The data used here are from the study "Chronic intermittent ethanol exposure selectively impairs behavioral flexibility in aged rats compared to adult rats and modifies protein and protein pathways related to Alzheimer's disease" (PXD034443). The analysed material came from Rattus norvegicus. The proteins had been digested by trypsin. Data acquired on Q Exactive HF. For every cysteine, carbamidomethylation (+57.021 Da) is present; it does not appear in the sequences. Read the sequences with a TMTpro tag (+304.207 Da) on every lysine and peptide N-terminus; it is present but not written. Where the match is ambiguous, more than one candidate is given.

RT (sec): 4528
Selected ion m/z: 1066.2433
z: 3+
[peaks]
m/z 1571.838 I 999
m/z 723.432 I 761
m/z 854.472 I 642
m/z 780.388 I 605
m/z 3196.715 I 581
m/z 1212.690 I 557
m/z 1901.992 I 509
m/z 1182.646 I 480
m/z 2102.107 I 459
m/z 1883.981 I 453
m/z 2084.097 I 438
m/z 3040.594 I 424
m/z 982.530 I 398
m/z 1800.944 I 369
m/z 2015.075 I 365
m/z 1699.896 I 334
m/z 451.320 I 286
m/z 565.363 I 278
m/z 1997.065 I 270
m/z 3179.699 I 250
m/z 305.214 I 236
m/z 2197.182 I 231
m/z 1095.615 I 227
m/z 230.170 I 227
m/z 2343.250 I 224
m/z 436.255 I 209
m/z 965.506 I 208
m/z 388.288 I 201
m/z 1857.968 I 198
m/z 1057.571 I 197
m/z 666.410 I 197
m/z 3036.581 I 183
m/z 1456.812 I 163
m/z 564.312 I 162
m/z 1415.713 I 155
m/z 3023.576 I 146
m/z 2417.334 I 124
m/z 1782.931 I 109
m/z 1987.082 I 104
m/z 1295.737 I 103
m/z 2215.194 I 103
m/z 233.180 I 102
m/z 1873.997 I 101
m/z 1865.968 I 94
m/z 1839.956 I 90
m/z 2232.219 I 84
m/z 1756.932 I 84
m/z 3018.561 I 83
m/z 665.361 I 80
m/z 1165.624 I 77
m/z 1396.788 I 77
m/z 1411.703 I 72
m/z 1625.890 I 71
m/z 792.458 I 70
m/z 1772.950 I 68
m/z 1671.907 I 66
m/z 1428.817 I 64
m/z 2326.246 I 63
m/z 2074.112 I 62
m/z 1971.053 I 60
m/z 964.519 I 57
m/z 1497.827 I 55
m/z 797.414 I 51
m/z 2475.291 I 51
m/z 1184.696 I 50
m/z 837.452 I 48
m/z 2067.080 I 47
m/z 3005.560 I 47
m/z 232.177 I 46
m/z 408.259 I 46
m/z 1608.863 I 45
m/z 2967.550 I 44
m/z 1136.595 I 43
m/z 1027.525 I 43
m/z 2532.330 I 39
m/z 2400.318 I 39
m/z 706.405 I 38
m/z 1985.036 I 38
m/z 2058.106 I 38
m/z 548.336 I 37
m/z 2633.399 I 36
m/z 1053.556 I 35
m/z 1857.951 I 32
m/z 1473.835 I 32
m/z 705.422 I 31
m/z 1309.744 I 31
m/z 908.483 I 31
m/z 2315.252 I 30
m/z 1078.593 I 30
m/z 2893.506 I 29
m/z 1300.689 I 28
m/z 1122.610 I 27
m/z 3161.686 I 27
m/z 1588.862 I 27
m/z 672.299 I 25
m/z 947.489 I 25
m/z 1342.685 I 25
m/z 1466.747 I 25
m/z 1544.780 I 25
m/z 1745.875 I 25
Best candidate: MQTDKPFDQTTISLQMGTNK 99%
Chemical formula: C120[13C]21H233N29[15N]6O43S2
Calculated mass: 3195.7090 Da
Intensity explained: 78%
Backbone bonds with an ion: 19 of 19
Explained peaks: y1 +K 451.320 | y2 +N 565.363 | y3 +T 666.410 | y4 +G 723.432 | y5 +M 854.472 | y6 +Q 982.530 | y7 +L 1095.615 | y8 +S 1182.646 | y9 +I 1295.737 | y10 +T 1396.788 | y11 +T 1497.827 | y12 +Q 1625.890 | y15 +PFD 1985.036 | y16 +K 2417.334 | y18 +TD 2633.399 | b1 +M 436.255 | b2 +Q 564.312 | b3 +T 665.361 | b4 +D 780.388 | b5 +K 1212.690 | b6 +P 1309.744 | b7 +F 1456.812 | b8 +D 1571.838 | b9 +Q 1699.896 | b10 +T 1800.944 | b11 +T 1901.992 | b12 +I 2015.075 | b13 +S 2102.107 | b14 +L 2215.194 | b15 +Q 2343.250 | y2-17 548.336 | y4-18 705.422 | y4-17 706.405 | y5-17 837.452 | y6-18 964.519 | y6-17 965.506 | y7-17 1078.593 | y8-17 1165.624 | y12-17 1608.863 | y16-17 2400.318 | b10-18 1782.931 | b11-18 1883.981 | b12-18 1997.065 | b13-18 2084.097 | b14-18 2197.182 | a1 408.259 | a5 1184.696 | a7 1428.817 | a9 1671.907 | a10 1772.950 | a11 1873.997 | a12 1987.082 | a13 2074.112 | a15 2315.252 | p 3196.715 | internal DKPF 792.458 | cleaved tag 305.214